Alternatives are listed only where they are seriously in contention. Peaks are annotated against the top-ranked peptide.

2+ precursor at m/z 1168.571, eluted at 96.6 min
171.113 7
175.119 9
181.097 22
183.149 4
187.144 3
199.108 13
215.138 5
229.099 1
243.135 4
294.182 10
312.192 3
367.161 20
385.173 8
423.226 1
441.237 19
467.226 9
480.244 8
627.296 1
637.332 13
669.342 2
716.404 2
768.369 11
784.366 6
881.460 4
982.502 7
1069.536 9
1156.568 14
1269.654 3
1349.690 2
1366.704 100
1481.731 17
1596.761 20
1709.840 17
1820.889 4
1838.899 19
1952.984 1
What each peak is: 171.113 is int. GL | 175.119 is y1 | 181.097 is int. PT-H2O | 187.144 is int. TI-CO | 199.108 is int. PT | 215.138 is int. TI | 243.135 is int. IE | 294.182 is int. PTI-H2O | 312.192 is int. PTI | 367.161 is b4-H2O | 385.173 is b4 | 441.237 is int. PTIE | 467.226 is y3 | 480.244 is b5-H2O | 627.296 is b6 | 637.332 is y5 | 669.342 is int. PTIELD | 768.369 is y6 | 881.460 is y7 | 982.502 is y8 | 1069.536 is y9 | 1156.568 is y10 | 1269.654 is y11 | 1349.690 is y12-NH3 | 1366.704 is y12 | 1481.731 is y13 | 1596.761 is y14 | 1709.840 is y15 | 1820.889 is y16-H2O | 1838.899 is y16
Suggested sequence: DAPTIELDDPLSSTLMGLYER (confident, 99%)
PTMs: none
Chemical formula: C101H162N24O37S
Monoisotopic mass: 2335.1253 Da
Matched intensity: 96%
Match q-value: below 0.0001
Measured neutral mass: 2335.127 Da

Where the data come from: The material is from Arabidopsis thaliana. Recorded for this sample: strain: Col-0; material: roots; treatment: naphthyl acetic acid; dose: 5 µM; time: 3 days after treatment (17 days growth); medium: 0.3x Murashige and Skoog, 1% sucrose, liquid; extract: anti-GFP co-immunoprecipitation of crosslinked microsomes. Proteolysis: trypsin. Instrument: Q Exactive.